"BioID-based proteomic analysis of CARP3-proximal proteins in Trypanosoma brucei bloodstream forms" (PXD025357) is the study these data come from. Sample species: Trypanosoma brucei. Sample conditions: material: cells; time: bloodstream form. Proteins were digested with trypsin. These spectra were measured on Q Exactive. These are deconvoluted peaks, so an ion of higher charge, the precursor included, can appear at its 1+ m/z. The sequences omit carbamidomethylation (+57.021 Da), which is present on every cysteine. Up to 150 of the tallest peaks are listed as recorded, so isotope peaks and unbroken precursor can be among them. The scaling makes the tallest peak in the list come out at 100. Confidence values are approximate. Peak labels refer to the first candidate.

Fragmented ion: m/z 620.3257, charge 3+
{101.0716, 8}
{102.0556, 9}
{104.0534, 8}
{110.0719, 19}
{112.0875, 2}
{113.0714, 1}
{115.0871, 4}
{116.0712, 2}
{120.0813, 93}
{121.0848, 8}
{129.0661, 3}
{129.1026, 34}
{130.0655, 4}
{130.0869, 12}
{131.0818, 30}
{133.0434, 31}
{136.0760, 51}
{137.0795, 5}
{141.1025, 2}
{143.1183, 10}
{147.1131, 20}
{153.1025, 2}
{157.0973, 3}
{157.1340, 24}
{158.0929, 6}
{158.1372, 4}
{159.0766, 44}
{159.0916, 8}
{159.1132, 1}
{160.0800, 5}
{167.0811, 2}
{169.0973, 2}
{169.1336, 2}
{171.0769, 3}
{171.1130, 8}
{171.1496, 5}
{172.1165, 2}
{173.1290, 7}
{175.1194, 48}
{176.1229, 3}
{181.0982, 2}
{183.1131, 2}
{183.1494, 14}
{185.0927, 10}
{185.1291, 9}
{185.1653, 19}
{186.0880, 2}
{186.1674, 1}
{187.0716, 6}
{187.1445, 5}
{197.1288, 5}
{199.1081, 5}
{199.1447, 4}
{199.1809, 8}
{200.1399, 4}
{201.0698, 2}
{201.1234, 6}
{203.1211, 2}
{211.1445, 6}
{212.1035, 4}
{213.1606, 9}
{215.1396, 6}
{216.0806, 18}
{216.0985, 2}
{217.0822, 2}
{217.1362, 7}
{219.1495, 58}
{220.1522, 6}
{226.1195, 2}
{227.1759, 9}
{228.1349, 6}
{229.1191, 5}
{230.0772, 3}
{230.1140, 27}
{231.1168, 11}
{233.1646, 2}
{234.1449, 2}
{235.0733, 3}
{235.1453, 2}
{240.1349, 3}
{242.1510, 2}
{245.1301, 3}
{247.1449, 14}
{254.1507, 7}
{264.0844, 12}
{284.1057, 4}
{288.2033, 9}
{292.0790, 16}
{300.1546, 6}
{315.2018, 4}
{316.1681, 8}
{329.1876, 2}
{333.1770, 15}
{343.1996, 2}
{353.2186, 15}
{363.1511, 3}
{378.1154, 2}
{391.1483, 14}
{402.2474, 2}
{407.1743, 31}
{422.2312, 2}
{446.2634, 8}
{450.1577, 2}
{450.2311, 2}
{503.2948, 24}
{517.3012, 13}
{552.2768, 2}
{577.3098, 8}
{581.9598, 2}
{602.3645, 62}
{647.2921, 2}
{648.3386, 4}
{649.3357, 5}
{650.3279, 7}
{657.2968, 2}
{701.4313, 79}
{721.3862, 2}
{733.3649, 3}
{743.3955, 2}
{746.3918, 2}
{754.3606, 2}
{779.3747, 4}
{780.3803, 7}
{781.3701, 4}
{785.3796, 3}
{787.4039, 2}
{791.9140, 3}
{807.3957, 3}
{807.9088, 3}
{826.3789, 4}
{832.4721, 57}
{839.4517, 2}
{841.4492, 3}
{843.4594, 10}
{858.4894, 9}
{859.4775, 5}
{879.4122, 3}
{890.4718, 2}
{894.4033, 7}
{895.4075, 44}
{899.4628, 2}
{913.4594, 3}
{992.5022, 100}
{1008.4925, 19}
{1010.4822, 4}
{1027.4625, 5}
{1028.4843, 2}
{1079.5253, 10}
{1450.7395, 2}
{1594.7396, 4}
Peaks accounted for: y1 +R (175.12), y2 +I (288.20), y3 +N (402.25), y4 +T (503.29), y5 +V (602.36), y6 +V (701.43), y7 +M (832.47), y8 +C (992.50), y1-NH3 (158.09), a2 (233.16), internal-VCM (391.15), internal-FVC (407.17), Imm-M (104.05), Imm-R-NH3 (112.09), Imm-F (120.08), Imm-C(cam) (133.04), Imm-F isotope (121.08), y1 isotope (176.12)
Peptide candidates:
- FLGFRFVCMVVTNIR, probability 90%
Calculated monoisotopic mass: 1857.9746 Da | Precursor error: -10.4 ppm | Backbone bonds with an ion: 8 of 14 | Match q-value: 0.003 | Organism: Trypanosoma brucei | Precursor neutral mass: 1857.955 Da | Termini: one end was not made by the enzyme | Residues the ladder does not order: F1-V7